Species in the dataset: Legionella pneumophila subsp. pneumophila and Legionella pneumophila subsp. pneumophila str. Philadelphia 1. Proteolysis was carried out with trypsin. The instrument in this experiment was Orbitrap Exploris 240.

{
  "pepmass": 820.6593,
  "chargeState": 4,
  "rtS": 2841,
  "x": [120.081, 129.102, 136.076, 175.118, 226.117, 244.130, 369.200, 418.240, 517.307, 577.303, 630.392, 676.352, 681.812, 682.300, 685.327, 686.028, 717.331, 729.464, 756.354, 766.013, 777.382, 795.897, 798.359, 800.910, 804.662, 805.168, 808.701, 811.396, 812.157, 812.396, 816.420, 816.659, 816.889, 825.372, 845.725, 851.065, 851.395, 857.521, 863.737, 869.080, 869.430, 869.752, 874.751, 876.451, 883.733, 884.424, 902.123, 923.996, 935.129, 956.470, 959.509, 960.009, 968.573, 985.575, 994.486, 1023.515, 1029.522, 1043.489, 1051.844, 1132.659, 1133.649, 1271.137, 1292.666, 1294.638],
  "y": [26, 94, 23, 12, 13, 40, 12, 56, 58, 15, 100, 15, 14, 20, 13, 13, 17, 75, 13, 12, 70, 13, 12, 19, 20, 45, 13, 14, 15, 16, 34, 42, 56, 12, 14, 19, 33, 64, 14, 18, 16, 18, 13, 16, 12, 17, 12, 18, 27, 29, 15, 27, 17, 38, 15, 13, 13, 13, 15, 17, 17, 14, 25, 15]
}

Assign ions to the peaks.
imm F = 120.081, imm Y = 136.076, y1 = 175.118, b2-H2O = 226.117, b2 = 244.130, y4 = 418.240, y5 = 517.307, b5 = 577.303, y6 = 630.392, b12++ = 681.812, b13++ = 717.331, y7 = 729.464, parent-CH4SO++++ = 804.662, b15++ = 825.372, b22+++ = 851.065, b22+++ 13C = 851.395, y8 = 857.521, y16++ = 923.996, y17++ = 959.509, y17++ 13C = 960.009, y9 = 985.575, b18++ = 994.486, y10 = 1132.659, y11 = 1292.666

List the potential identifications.
- KDGIYVSM[Oxidation]EGEHATDKPLC[Carbamidomethyl]FQQVLVSVGR, probability 98%

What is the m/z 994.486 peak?
m/z: 994.486 | Ion: b18++ | Description: the first 18 residues (KDGIYVSMEGEHATDKPL), charge 2+